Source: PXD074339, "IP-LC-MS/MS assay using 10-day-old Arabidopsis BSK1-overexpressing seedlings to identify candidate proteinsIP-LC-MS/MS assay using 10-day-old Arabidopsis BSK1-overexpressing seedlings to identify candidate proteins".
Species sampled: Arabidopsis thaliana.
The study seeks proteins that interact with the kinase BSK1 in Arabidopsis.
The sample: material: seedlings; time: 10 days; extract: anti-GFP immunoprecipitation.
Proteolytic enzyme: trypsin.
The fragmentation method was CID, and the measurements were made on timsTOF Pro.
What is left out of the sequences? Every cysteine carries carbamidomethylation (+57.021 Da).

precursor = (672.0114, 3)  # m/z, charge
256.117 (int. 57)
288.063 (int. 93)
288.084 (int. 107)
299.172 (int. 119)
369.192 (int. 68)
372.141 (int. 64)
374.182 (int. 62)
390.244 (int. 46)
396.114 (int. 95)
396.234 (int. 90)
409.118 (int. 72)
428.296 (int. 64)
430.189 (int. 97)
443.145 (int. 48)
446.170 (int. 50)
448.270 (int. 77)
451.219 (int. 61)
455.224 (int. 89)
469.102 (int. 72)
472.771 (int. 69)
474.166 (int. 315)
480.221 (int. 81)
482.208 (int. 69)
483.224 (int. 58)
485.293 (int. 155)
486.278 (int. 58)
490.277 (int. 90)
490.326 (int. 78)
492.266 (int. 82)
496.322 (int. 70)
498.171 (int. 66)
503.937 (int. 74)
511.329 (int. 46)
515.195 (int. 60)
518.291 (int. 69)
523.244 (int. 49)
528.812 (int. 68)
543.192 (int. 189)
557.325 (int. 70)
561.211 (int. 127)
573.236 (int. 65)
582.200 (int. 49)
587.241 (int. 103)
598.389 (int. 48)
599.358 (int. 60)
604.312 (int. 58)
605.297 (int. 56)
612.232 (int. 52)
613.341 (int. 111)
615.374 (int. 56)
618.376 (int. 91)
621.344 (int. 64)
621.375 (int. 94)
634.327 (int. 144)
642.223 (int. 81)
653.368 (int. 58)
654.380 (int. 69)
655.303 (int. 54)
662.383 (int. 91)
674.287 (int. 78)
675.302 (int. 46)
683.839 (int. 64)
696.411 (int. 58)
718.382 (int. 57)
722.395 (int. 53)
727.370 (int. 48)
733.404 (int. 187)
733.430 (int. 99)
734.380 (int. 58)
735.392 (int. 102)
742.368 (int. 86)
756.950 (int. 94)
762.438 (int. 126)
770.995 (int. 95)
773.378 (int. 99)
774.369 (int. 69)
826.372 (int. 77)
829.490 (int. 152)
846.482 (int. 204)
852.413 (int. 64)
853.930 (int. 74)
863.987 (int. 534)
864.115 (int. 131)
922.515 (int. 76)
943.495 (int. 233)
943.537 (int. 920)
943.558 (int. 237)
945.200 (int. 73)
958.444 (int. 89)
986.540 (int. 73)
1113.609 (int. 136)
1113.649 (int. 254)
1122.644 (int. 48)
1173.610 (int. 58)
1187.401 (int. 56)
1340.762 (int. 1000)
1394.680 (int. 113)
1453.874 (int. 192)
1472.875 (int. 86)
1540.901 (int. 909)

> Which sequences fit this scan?
1. N[+0.9840]GDWSIVQGLPIDEVSRK (prob. 0.95)

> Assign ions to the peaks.
y12+ (1340.762); y8+ (943.537); y14+ (1540.901); y15++ (863.987); b4+ (474.166); y7+ (846.482); y13+ (1453.874); b5-H2O+ (543.192); y6+ (733.404); y10+ (1113.609); y14-NH3++ (762.438); b3+ (288.084); y5+ (618.376); y12-NH3++ (662.383); b9+ (958.444); b6+ (674.287); y10++ (557.325); y9++ (528.812); y11++ (621.344); int. WSIV (486.278); a4+ (446.170); y3+ (390.244)

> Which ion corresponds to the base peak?
m/z 1340.762 is labelled y12+, which refers to the last 12 residues (VQGLPIDEVSRK), charge 1+.